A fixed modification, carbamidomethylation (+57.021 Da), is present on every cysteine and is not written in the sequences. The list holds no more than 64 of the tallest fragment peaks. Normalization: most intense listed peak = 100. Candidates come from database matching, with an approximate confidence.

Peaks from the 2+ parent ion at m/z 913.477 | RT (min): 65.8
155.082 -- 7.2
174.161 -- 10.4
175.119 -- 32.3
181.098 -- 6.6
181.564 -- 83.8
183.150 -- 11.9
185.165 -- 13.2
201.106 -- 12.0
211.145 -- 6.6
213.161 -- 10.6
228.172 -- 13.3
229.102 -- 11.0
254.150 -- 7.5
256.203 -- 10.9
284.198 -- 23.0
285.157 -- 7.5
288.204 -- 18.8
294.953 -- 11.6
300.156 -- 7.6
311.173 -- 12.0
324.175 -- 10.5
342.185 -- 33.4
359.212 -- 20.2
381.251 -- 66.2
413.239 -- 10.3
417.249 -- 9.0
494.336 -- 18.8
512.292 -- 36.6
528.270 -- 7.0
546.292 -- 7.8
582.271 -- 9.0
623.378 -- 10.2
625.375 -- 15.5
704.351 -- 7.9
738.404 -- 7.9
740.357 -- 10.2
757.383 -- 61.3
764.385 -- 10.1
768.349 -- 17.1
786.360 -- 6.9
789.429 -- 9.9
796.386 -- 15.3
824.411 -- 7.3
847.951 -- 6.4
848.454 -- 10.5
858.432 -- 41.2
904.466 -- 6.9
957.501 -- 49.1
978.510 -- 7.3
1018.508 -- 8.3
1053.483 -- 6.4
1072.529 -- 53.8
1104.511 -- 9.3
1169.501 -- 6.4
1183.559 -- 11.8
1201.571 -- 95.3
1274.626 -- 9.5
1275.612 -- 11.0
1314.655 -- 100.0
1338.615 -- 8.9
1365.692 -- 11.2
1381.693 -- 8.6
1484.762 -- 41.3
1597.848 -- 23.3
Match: MPLK[Acetyl]LEDVTPNEELR
Est. probability: 99%
Other candidates: n/a
Modified residues: acetylation on K4
Elemental formula: C79H132N20O27S
Intensity explained: 70%
Bonds covered: 13 of 14
From protein: E4 ubiquitin-protein ligase UFD2 (UFD2, P54860)
Location: 927-941
Peak labels: 175.12 = y1; 183.15 = internal-PL-28; 201.11 = a2; 211.15 = internal-PL; 229.10 = b2; 256.20 = internal-LK[Acetyl]-28; 284.20 = internal-LK[Acetyl]; 288.20 = y2; 324.18 = b3-18; 342.19 = b3; 381.25 = internal-PLK[Acetyl]; 413.24 = internal-K[Acetyl]LE; 417.25 = y3; 494.34 = internal-PLK[Acetyl]L; 512.29 = b4; 528.27 = internal-K[Acetyl]LED; 546.29 = y4; 623.38 = internal-PLK[Acetyl]LE; 625.38 = b5; 738.40 = internal-PLK[Acetyl]LED; 740.36 = y6-17; 757.38 = y6; 847.95 = y14^2; 848.45 = y14^2 iso1; 858.43 = y7; 904.47 = p-18^2; 957.50 = y8; 1072.53 = y9; 1183.56 = y10-18; 1201.57 = y10; 1314.66 = y11; 1484.76 = y12; 1597.85 = y13

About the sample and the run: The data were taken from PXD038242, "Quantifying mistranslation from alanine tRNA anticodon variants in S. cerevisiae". organism=Saccharomyces cerevisiae. The sample: material: cells; medium: medium lacking leucine and uracil. Proteins were proteolysed with trypsin. Acquired on Orbitrap Eclipse with HCD.